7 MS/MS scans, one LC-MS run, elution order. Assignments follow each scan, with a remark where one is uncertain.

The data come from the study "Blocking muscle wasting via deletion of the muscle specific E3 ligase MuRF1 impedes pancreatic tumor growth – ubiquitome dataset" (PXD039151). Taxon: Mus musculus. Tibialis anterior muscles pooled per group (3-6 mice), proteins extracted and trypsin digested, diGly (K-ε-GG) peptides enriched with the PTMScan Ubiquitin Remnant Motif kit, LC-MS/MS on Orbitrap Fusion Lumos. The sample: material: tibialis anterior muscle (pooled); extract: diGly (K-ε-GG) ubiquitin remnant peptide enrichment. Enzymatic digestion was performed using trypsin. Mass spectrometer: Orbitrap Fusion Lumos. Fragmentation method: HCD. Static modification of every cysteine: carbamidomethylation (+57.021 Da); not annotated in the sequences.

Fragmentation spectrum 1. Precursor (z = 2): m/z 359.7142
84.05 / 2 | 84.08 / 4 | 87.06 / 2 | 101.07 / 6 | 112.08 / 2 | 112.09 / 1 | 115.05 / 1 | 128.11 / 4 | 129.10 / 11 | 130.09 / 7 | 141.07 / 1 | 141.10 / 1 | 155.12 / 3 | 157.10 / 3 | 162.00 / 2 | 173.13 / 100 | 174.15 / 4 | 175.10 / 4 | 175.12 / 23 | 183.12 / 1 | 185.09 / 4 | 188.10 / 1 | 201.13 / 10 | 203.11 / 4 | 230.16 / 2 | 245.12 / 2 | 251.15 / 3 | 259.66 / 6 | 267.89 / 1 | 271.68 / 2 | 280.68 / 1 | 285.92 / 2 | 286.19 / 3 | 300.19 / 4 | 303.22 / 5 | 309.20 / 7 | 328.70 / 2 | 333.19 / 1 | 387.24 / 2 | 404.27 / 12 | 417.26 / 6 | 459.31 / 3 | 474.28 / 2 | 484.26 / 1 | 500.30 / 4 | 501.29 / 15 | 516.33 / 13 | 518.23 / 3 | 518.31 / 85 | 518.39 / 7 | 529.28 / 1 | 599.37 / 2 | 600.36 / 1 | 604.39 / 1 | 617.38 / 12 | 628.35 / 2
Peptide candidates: unknown

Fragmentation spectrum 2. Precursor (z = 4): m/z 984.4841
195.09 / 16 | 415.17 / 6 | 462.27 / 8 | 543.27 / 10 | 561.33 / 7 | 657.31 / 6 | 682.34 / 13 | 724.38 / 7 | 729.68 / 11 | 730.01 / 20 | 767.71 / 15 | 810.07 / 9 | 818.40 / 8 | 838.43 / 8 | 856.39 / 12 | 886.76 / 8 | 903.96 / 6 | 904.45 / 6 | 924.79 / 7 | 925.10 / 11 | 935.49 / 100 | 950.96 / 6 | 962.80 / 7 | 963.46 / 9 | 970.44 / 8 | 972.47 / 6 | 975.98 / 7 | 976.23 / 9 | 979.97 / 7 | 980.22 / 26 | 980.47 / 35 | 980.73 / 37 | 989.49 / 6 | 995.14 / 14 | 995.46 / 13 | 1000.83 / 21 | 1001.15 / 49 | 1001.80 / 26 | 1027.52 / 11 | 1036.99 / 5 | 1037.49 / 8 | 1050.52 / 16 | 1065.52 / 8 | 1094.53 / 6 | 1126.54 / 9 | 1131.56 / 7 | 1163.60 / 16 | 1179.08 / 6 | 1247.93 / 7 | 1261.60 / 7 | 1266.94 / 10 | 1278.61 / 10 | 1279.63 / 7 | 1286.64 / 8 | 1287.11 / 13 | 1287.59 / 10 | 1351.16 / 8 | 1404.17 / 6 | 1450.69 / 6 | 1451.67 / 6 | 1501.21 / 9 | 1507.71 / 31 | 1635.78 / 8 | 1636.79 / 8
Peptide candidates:
1) HGGYKPTDKHK(+114.04)TDLNHENLKGGDDLDPNYVLSSR [60%]
2) HGGYKPTDK(+114.04)HKTDLNHENLKGGDDLDPNYVLSSR [20%]
3) HGGYK(+114.04)PTDKHKTDLNHENLKGGDDLDPNYVLSSR [15%]
The peaks do not settle the modification site.
Protein match: Creatine kinase M-type (Ckm, P07310)
Interpreted peaks under the best match:
195.09: b2
415.17: b4
462.27: y4
543.27: b5
561.33: y5
682.34: b11²⁺
729.68: b18³⁺
730.01: b18³⁺ 13C
810.07: b20³⁺
818.40: y15²⁺
838.43: y7
856.39: b8
903.96: b15²⁺
935.49: y8
963.46: b16-H2O²⁺
972.47: b16²⁺
979.97: prec-H2O⁴⁺
980.22: prec-NH3⁴⁺
980.47: prec-NH3⁴⁺ 13C
980.73: prec-NH3⁴⁺ 13C2
1000.83: b26³⁺
1036.99: b17²⁺
1037.49: b17²⁺ 13C
1050.52: y9
1065.52: y27³⁺
1131.56: y29³⁺
1163.60: y10
1261.60: y11-NH3
1278.61: y11
1286.64: y23²⁺
1450.69: y13
1507.71: y14
1635.78: y15
1636.79: y15 13C

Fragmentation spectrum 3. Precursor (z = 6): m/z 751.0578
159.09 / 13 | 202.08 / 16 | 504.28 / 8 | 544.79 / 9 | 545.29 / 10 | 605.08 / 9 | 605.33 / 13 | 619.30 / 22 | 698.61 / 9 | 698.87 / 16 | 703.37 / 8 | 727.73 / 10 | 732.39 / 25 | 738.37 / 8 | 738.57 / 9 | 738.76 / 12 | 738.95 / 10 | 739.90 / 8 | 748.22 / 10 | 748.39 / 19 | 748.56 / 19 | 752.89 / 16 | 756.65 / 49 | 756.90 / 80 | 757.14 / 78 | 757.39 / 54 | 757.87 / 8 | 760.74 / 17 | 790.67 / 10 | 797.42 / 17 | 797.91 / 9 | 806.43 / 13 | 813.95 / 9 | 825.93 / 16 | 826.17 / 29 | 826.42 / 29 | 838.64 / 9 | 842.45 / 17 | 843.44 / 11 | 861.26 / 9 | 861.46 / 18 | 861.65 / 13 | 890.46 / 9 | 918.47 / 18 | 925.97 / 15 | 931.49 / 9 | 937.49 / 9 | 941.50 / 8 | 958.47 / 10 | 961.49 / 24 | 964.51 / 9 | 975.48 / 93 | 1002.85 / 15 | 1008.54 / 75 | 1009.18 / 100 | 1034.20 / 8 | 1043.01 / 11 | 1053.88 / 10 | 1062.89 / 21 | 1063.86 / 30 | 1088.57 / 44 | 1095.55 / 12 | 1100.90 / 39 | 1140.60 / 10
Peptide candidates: not identified

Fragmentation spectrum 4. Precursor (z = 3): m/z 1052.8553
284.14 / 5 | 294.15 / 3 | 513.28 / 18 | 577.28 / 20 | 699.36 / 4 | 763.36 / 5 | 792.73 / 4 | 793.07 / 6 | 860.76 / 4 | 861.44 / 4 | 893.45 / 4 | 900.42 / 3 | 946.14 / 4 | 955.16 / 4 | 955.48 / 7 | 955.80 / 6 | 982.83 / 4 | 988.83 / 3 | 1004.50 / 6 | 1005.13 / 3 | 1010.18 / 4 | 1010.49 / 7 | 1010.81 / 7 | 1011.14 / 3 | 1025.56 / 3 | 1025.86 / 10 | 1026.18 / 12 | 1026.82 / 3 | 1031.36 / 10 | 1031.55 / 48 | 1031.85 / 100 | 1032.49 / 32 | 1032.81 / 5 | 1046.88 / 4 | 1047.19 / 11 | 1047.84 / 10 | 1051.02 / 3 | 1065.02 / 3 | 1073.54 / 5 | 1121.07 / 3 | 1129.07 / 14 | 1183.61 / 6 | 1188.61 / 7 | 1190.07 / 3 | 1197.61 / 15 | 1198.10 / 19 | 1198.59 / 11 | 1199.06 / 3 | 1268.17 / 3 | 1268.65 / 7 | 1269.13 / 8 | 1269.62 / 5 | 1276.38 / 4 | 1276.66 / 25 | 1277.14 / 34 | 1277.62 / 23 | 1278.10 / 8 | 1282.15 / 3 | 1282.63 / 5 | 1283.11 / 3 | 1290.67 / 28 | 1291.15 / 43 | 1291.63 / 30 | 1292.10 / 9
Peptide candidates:
1) RESIFCIQYNVRAFMNVKHWPWM(+15.99)K [60%]
2) something unlisted [40%]
Interpreted peaks:
294.15: y2
513.28: y4-CH4SO
577.28: y4
699.36: y5-CH4SO
763.36: y5
900.42: y6
1047.19: prec-NH3³⁺
1065.02: b17²⁺
1129.07: b18²⁺
1188.61: b19-H2O²⁺
1197.61: b19²⁺

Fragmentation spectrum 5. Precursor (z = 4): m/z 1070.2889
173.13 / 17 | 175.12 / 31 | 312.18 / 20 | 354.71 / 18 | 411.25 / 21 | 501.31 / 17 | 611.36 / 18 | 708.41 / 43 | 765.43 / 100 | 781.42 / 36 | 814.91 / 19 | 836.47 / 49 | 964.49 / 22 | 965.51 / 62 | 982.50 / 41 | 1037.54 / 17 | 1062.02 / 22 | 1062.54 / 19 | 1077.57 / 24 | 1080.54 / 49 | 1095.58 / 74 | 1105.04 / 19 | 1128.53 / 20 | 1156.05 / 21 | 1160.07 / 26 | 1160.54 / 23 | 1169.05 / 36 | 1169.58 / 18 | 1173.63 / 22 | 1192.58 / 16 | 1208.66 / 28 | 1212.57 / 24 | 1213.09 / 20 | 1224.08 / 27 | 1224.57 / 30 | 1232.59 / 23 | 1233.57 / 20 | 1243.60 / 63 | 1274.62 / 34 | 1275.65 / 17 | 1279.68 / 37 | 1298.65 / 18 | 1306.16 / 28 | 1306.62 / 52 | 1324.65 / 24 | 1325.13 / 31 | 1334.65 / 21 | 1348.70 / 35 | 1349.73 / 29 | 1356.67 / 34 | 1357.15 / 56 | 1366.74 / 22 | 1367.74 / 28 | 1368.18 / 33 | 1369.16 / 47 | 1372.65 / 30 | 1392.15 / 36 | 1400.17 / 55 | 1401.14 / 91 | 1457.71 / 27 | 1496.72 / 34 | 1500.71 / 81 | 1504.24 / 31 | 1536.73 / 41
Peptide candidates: unassigned

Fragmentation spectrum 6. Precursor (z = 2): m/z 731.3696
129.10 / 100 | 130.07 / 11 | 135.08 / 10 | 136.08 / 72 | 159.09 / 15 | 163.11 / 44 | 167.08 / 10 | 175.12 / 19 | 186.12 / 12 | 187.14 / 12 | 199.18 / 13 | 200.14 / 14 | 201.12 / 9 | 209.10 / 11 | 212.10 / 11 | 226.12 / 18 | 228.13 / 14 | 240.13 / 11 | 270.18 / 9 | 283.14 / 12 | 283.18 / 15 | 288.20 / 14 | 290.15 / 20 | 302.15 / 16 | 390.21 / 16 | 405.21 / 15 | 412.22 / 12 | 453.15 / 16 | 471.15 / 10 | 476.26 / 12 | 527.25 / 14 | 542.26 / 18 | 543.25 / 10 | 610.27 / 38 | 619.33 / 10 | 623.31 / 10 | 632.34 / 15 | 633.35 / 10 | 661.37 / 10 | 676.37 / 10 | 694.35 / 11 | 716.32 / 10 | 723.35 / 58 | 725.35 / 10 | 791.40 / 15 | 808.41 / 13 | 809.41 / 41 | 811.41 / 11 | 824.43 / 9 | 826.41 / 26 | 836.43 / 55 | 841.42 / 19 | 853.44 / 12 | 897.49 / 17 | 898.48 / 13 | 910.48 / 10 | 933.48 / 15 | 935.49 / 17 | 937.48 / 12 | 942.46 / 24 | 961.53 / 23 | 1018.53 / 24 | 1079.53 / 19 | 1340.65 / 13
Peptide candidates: no confident match

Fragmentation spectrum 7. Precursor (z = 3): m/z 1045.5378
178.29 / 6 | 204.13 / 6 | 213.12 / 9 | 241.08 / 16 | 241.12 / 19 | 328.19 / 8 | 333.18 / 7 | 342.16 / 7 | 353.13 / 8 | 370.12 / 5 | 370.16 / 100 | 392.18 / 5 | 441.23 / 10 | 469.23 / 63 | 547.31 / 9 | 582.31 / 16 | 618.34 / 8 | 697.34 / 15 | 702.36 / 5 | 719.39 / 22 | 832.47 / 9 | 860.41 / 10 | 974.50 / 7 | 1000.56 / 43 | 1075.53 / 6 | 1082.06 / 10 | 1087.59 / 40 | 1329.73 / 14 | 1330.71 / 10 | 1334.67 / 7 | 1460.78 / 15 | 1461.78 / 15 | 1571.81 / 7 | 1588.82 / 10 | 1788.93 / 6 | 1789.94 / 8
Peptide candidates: not identified